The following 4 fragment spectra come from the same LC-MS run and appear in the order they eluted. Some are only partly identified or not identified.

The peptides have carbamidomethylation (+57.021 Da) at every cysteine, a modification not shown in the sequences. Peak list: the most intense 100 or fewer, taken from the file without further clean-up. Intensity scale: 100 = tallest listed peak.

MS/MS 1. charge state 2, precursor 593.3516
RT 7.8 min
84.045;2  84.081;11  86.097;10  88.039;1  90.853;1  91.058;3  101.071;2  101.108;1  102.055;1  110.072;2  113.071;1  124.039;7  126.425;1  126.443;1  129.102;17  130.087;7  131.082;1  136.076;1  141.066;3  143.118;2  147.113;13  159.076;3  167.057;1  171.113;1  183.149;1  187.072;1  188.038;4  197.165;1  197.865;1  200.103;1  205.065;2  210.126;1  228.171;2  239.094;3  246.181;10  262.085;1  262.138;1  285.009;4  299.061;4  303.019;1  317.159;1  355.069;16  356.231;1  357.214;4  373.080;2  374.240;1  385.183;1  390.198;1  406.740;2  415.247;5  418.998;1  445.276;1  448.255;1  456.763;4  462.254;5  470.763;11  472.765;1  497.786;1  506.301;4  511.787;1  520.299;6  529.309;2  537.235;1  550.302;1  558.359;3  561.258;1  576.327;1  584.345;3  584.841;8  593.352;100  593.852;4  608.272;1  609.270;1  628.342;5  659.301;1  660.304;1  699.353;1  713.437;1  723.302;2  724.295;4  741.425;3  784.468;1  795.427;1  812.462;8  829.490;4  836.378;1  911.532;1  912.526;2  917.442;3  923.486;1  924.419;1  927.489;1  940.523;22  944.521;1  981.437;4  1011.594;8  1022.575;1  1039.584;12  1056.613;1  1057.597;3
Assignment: KIDRDIAQVK
Reliability: high, 99%
Other candidates: none close
Matched peaks:
mz,ion
84.045,imm(Q-NH3)
84.081,imm(K-NH3)
86.097,imm(L/I)
88.039,imm(D)
101.071,imm(Q)
101.108,a1
129.102,y1-H2O
130.087,y1-NH3
147.113,y1
200.103,int(AQ)
228.171,y2-H2O
246.181,y2
356.231,y3-H2O
357.214,b3
374.240,y3
406.740,b7++
415.247,y7++
445.276,y4
462.254,b8-NH3++
470.763,b8++
472.765,y8++
511.787,b9-NH3++
520.299,b9++
529.309,y9++
558.359,y5
584.345,precursor-H2O++
584.841,precursor-NH3++
593.352,precursor++
593.852,precursor++ iso1
628.342,b5
741.425,b6
784.468,a7
795.427,b7-NH3
812.462,b7
829.490,y7
912.526,a8
923.486,b8-NH3
927.489,y8-NH3
940.523,b8
944.521,y8
1011.594,a9
1022.575,b9-NH3
1039.584,b9
1057.597,y9
Another precursor seems to contribute: GM(ox)GSIDAM(ox)QDK, charge 2, m/z 592.75; its peaks: b2 205.065, b3 262.085, y2 262.138, y3 390.198, y4 537.235, y5 608.272, y6 723.302, y7 836.378

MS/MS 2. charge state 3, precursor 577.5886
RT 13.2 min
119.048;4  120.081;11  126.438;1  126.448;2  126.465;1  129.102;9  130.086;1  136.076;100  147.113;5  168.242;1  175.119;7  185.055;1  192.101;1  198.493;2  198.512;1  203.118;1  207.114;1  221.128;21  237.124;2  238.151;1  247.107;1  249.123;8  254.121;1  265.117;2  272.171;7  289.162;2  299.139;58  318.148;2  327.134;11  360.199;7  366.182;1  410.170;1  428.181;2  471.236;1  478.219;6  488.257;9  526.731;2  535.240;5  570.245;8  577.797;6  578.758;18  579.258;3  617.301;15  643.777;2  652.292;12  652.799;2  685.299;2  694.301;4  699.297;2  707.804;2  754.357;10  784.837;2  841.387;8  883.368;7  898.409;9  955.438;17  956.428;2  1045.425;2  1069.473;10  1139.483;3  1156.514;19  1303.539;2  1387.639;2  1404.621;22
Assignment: YYTFSNGGSHEQANR
Reliability: high, 99%
Other candidates: none close
Matched peaks:
mz,ion
120.081,imm(F)
136.076,imm(Y)
175.119,y1
221.128,int(TF-CO)
237.124,int(YT-CO)
247.107,int(YT-H2O)
249.123,int(TF)
265.117,int(YT)
289.162,y2
299.139,a2
327.134,b2
360.199,y3
410.170,b3-H2O
428.181,b3
471.236,y4-NH3
478.219,y9++
488.257,y4
526.731,y10-NH3++
535.240,y10++
570.245,y11-NH3++
617.301,y5
643.777,y12-NH3++
652.292,y12++
652.799,y12++ iso1
694.301,y13-NH3++
754.357,y6
841.387,y7
898.409,y8
955.438,y9
1069.473,y10
1139.483,y11-NH3
1156.514,y11
1404.621,y13

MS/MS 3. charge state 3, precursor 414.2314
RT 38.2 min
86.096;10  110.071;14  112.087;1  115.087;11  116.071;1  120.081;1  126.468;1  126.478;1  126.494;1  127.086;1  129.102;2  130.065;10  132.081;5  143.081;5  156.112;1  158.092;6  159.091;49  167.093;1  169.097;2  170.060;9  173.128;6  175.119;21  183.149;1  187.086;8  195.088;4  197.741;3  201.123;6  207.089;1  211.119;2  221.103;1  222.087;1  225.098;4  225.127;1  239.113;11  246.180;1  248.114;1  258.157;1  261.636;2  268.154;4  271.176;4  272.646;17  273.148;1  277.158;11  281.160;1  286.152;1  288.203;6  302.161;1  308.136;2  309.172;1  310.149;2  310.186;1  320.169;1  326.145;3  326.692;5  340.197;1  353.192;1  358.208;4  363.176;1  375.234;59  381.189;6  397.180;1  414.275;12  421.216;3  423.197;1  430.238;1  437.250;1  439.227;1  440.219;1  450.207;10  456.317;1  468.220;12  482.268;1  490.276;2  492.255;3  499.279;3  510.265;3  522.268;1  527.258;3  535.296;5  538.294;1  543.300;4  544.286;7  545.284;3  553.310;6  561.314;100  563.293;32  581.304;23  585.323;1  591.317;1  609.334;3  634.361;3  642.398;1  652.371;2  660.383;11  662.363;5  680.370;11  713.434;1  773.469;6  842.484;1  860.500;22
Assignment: AATHSLVWSLR
Reliability: high, 99%
Other candidates: none close
Matched peaks:
mz,ion
86.096,imm(L/I)
110.071,imm(H)
112.087,imm(R-NH3)
115.087,a2
143.081,b2
158.092,y1-NH3
159.091,imm(W)
173.128,int(SL-CO)
175.119,y1
201.123,int(SL)
207.089,int(HS-H2O)
211.119,int(TH-CO)
221.103,int(TH-H2O)
225.098,int(HS)
239.113,int(TH)
271.176,y2-NH3
272.646,y4-NH3++
273.148,y4-NH3++ iso1
281.160,y4++
288.203,y2
308.136,int(THS-H2O)
310.149,int(ATH)
326.145,int(THS)
353.192,a4
358.208,y3-NH3
363.176,b4-H2O
375.234,y3
381.189,b4
397.180,int(ATHS)
437.250,int(HSLV)
439.227,int(THSL)
450.207,b5-H2O
468.220,b5
490.276,y8-H2O++
499.279,y8++
543.300,y4-H2O
544.286,y4-NH3
545.284,y4-NH3 iso1
553.310,a6
561.314,y4
563.293,b6-H2O
581.304,b6
585.323,y10++
660.383,y5
662.363,b7-H2O
680.370,b7
773.469,y6
842.484,y7-H2O
860.500,y7

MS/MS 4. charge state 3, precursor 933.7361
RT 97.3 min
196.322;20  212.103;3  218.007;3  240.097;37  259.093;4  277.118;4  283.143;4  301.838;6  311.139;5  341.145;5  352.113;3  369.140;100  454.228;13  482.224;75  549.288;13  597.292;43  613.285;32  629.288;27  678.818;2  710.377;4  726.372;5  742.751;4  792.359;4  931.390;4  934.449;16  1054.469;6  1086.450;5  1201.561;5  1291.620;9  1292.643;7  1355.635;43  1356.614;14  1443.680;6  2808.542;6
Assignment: (pyro)-QQELFYFEECSPGSAM(ox)WLPHGMR
Reliability: medium, 70%
Other candidates: (pyro)-QQELFYFEECSPGSAMWLPHGM(ox)R (very low, 20%)
The site of the modification is ambiguous.
Matched peaks (top candidate):
mz,ion
212.103,a2
240.097,b2
259.093,int(EE)
277.118,int(FE)
283.143,int(FY-CO)
311.139,int(FY)
341.145,a3
352.113,b3-NH3
369.140,b3
454.228,a4
482.224,b4
597.292,y5
629.288,b5
710.377,y6
792.359,b6
1201.561,y10
1355.635,y12

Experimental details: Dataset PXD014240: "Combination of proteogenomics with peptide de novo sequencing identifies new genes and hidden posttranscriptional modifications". Sampled organism(s): Sordaria macrospora. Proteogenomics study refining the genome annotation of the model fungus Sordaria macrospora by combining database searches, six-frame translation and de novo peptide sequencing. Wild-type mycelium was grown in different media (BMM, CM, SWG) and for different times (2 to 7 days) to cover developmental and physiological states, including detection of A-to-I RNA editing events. Recorded for this sample: strain: R19027 (wild type); genotype: wild type; genome: PRJNA391581; material: mycelium; time: 7 days; medium: BMM liquid medium; method: trypsin digestion, pH 8. Proteolytic enzyme: trypsin.